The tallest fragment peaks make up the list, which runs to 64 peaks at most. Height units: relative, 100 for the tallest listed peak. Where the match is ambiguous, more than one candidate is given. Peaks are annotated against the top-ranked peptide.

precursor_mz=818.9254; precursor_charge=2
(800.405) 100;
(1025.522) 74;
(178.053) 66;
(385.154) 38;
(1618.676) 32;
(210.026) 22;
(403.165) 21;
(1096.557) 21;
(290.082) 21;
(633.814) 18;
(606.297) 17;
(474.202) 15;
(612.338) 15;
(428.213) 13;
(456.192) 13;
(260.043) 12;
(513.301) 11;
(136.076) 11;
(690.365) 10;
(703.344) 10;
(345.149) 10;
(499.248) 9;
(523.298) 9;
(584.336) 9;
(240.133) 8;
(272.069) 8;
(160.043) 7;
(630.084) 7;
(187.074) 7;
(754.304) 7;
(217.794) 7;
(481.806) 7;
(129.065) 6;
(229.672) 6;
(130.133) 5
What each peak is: b2 at 129.065, b5 at 428.213, b6-H2O at 523.298, a7 at 584.336, y5 at 606.297, b7 at 612.338, y13++ at 690.365, y6 at 703.344, y7 at 800.405, y9 at 1025.522, y10 at 1096.557
Plausible peptides: {"GAEGILAPQPPPPQQH": "confident"}
Organism: Homo sapiens
Neutral mass: 1635.836 Da
Termini: one end was not made by the enzyme
Order taken from the database: G1-A2, G4-I5, P8-Q9, P12-H16

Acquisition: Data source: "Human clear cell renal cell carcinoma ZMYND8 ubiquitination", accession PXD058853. The sample derives from Homo sapiens. The sample: strain: HEK293T; material: cell lysate immunoprecipitate; genotype: overexpression of tagged ZMYND8, ubiquitin and SPOP. Proteins were proteolysed with trypsin. Acquired on LTQ Orbitrap Elite. Processing: isotope clusters collapsed and converted to charge 1; other peaks left as measured.